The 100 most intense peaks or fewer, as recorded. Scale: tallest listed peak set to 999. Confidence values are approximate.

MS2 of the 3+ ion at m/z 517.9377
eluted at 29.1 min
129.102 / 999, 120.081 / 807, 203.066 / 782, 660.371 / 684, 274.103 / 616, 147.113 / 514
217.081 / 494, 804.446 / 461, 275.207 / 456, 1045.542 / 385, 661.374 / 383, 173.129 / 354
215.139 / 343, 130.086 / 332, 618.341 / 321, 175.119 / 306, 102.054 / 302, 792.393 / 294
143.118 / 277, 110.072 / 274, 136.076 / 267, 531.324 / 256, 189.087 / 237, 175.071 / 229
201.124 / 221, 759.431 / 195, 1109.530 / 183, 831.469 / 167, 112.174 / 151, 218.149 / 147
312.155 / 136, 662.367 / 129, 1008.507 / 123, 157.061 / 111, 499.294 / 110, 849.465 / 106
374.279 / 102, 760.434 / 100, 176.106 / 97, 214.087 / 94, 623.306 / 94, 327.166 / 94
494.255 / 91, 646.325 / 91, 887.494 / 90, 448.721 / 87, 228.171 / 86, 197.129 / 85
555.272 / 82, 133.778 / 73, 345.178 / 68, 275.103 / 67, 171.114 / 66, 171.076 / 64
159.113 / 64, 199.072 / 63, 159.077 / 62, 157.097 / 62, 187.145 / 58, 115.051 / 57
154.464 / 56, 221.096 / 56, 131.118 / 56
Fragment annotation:
147.113  y1
275.207  y2
374.279  y3
618.341  y5
804.446  y7
1008.507  y9
1109.530  y10
555.272  y10^2
201.124  b2
129.102  y1-H2O
130.086  y1-NH3
312.155  b3-H2O
173.129  a2
102.054  imm. E
Top hit: LSELTGM[Oxidation]SVDEVKK (confidence 0.99)
Mods: oxidation on M7 | Calculated monoisotopic mass: 1550.7862 Da | Precursor mass error: +3.3 ppm | Intensity explained: 32% | Protein: Trigger factor (tig, S5ZTX2) | Measured neutral mass: 1550.791 Da | Order taken from the database: L1-S2, E3-L4, G6-M7, S8-V9, D10-E11
Likely also present: SDAVESVVAR, charge 2, m/z 516.77; its peaks: y1 175.119, b2 203.066, b3 274.103, y5 531.324, y6 660.371, y7 759.431

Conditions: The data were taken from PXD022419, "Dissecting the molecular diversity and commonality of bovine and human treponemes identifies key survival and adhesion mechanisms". Recorded for this sample: organism: Treponema pedis; material: cell pellet. For digestion, trypsin was used. Measured on Q Exactive.